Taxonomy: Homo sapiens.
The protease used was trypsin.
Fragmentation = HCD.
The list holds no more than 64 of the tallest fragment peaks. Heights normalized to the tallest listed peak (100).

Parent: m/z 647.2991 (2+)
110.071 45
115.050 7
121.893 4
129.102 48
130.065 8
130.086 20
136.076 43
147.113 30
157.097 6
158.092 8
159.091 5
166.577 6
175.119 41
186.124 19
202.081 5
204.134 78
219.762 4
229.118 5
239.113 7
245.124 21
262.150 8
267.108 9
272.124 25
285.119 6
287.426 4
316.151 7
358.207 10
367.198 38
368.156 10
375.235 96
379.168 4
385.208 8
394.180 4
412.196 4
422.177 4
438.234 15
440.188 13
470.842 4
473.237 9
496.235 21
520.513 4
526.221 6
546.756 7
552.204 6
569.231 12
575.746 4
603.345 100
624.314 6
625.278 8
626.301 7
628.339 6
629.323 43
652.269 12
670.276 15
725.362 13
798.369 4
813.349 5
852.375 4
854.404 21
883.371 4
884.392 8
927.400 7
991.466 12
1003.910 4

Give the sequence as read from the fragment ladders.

Precursor m/z 647.2991 at 2+ works out to 1292.584 Da neutral mass.

Beginning at water plus a proton (19.018), read the y ions from the C-terminus:
y1 147.113: +128.095 = K
y2 204.134: +57.021 = G
y3 367.198: +163.064 = Y
y4 438.234: +71.036 = A
y5 624.314: +186.080 = W
y6 725.362: +101.048 = T
y7 854.404: +129.042 = E
y8 991.466: +137.062 = H
What remains between the final y ion and the whole peptide (MH+)? 302.12 = a gap (residues unknown)

b series (read from the N-terminus; start 1.007, a proton):
b? 115.050: +114.043 = possibly N, or G + G
b? 202.081: +87.031 = S
b? 440.188: +238.107 = a gap that fits H + T (order open)
b? 569.231: +129.043 = E
b? 670.276: +101.045 = T
b? 927.400: +257.124 = a gap that fits A + W, or E + K (order open)
Final b -> MH+ less water: 348.18 = a gap (residues unknown)

Joining the ladders at b 202.081 and y 991.466: 101.05 = T

Sequence with mass gaps: <114.043>STHETWAYGK.

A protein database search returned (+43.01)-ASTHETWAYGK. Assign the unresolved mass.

The gap of 114.043 is (+43.01)-A, calculated 114.043.
The whole peptide comes to 1292.579 Da, against 1292.584 measured.

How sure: confident
Assignments:
110.071 immonium H
115.050 b1+
129.102 y1-H2O+
130.086 y1-NH3+
136.076 immonium Y
147.113 y1+
159.091 immonium W
186.124 y2-H2O+
202.081 b2+
204.134 y2+
239.113 internal-TH
267.108 internal-HE
285.119 b5++
367.198 y3+
368.156 internal-THE
412.196 a4+
422.177 b4-H2O+
438.234 y4+
440.188 b4+
496.235 y8++
546.756 y9++
569.231 b5+
624.314 y5+
652.269 b6-H2O+
670.276 b6+
725.362 y6+
854.404 y7+
927.400 b8+
991.466 y8+